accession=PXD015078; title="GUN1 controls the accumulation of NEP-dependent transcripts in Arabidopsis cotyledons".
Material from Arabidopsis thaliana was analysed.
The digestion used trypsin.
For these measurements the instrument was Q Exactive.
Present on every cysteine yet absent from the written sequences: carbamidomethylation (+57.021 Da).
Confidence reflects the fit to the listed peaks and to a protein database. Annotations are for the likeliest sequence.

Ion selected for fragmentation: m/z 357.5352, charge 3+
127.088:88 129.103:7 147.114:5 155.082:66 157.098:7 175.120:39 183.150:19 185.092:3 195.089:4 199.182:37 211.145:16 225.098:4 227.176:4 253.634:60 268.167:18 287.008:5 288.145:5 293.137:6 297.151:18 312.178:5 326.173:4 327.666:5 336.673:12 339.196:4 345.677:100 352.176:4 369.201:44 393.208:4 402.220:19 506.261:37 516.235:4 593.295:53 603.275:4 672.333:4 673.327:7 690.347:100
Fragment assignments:
* 127.088 = a2
* 155.082 = b2
* 157.098 = PS-CO internal
* 175.120 = y1
* 183.150 = PL-CO internal
* 185.092 = PS internal
* 195.089 = HG internal
* 199.182 = LL-CO internal
* 211.145 = PL internal
* 225.098 = SH internal
* 227.176 = LL internal
* 253.634 = y4++
* 268.167 = b3
* 288.145 = y5-H2O++
* 297.151 = y5++
* 312.178 = y2
* 336.673 = y6-H2O++
* 345.677 = y6++
* 352.176 = y3-NH3
* 369.201 = y3
* 402.220 = y7++
* 506.261 = y4
* 516.235 = PSHGH internal
* 593.295 = y5
* 672.333 = y6-H2O
* 690.347 = y6
ID: GPLLPSHGHR
Estimated confidence: 0.99
PTMs: none
Monoisotopic mass: 1069.5781 Da
Error: +5.3 ppm
Matched intensity: 94%
Cleavages seen: 8 of 9
Measured neutral mass: 1069.584 Da
Residues the ladder does not order: G1-P2